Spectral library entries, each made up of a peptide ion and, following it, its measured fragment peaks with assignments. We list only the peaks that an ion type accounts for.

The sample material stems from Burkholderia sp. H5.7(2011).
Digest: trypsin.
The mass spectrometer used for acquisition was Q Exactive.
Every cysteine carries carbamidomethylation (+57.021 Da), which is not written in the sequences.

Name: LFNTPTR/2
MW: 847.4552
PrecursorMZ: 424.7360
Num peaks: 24
70.066 44 immonium P
86.097 999 immonium L/I
87.056 40 immonium N
120.081 634 immonium F
175.119 115 y1
188.104 17 NT-28 internal
199.108 16 TP internal
216.098 31 NT internal
228.633 20 y4-18^2
233.165 639 a2
261.160 120 b2
262.120 42 FN internal
285.654 32 y5-18^2
356.193 118 y3-17
359.188 27 y6-18^2
373.220 206 y3
375.202 16 b3
474.268 155 y4
570.300 120 y5-18
571.288 125 y5-17
588.310 846 y5
717.366 21 y6-18
718.355 53 y6-17
735.379 219 y6
Reliability: 99%

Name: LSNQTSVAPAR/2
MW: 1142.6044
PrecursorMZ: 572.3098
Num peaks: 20
86.097 796 immonium L/I
87.056 268 immonium N
101.071 59 immonium Q
173.128 100 a2
175.118 239 y1
201.122 215 b2
243.109 226 NQ internal
326.184 64 y3-17
330.142 60 SNQ internal
343.207 407 y3
397.219 61 y4-17
414.245 571 y4
443.227 74 b4
513.312 260 y5
600.343 800 y6
683.381 64 y7-18
701.395 999 y7
812.417 70 y8-17
829.447 214 y8
1030.525 110 y10
Reliability: 99%

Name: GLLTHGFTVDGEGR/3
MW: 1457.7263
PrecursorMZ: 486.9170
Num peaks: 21
110.071 233 immonium H
120.081 92 immonium F
143.118 741 a2
158.093 81 y1-17
171.113 146 b2
175.119 126 y1
195.087 112 HG internal
232.140 319 y2
239.113 117 TH internal
418.204 686 y4
528.747 62 y10-18^2
533.231 999 y5
537.751 180 y10^2
632.296 215 y6
726.390 77 b7
733.349 145 y7
809.430 209 b8-18
827.434 103 b8
880.408 62 y8
919.422 60 y9-18
937.434 270 y9
Reliability: 99%

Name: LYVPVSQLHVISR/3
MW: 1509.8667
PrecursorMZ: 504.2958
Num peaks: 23
110.071 69 immonium H
136.075 912 immonium Y
169.133 580 VP-28 internal
175.118 178 y1
197.129 227 VP internal
216.097 71 SQ internal
249.159 999 a2
262.149 53 y2
277.154 802 b2
284.160 40 PVS internal
375.231 135 y3
379.219 58 y10^3
412.213 40 PVSQ internal
470.268 281 y8^2
474.301 198 y4
559.824 54 b10-18^2
568.330 404 y10^2
568.832 699 b10^2
611.357 321 y5
662.362 45 PVSQLH internal
724.435 159 y6
939.532 441 y8
1038.588 64 y9
Reliability: 99%